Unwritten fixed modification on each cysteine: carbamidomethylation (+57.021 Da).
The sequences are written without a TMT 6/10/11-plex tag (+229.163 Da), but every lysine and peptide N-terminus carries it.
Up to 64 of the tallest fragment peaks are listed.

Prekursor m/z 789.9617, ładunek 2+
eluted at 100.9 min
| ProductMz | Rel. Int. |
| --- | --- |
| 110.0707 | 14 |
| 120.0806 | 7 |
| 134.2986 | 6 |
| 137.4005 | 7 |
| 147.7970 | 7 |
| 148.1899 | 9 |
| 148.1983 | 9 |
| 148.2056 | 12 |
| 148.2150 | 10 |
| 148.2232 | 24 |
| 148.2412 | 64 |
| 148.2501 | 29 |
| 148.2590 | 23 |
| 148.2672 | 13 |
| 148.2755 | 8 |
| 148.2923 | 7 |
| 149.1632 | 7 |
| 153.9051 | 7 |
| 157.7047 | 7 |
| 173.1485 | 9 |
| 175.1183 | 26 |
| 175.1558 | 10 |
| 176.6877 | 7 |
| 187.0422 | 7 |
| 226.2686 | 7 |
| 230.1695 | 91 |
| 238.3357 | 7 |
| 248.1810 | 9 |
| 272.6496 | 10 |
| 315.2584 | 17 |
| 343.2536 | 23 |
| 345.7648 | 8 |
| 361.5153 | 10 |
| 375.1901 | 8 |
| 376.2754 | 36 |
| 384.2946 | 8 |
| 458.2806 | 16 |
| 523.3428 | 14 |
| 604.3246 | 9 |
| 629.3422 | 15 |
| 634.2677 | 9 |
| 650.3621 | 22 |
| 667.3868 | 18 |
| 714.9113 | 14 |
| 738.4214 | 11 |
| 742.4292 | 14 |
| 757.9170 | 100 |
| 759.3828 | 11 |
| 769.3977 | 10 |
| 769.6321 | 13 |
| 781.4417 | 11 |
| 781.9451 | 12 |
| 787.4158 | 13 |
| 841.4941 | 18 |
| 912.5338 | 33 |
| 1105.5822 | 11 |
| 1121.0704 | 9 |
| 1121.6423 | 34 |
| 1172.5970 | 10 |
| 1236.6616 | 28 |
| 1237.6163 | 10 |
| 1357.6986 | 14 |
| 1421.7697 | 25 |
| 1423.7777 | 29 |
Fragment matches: {"y(1)+": 175.1183, "y(6)+": 667.3868, "y(7)+": 738.4214, "y(11)+": 1121.6423, "y(12)+": 1236.6616, "b(1)+": 343.2536, "b(2)+": 458.2806, "b(4)+": 629.3422, "b(5)+": 742.4292, "b(6)+": 841.4941, "b(7)+": 912.5338, "y(6)-NH3+": 650.3621, "a(1)+": 315.2584, "prec-NH3++": 781.4417, "intact tag": 230.1695, "prec-NH3++ isotope": 781.9451}
Assignment: LDGNLVAPPGQIR
Est. probability: 99%
Calculated monoisotopic mass: 1577.9092 Da
Error: -0.2 ppm
Intensity explained: 35%
Cleavages seen: 7 of 12
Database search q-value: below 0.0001
Observed mass: 1577.909 Da
Residues the ladder does not order: G3-N4, P8-I12

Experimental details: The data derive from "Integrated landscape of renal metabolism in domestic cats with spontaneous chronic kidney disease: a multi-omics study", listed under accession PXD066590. The sample material stems from Felis catus. Sample conditions: material: kidney cortex. enzyme=trypsin. Instrument = Orbitrap Fusion Lumos.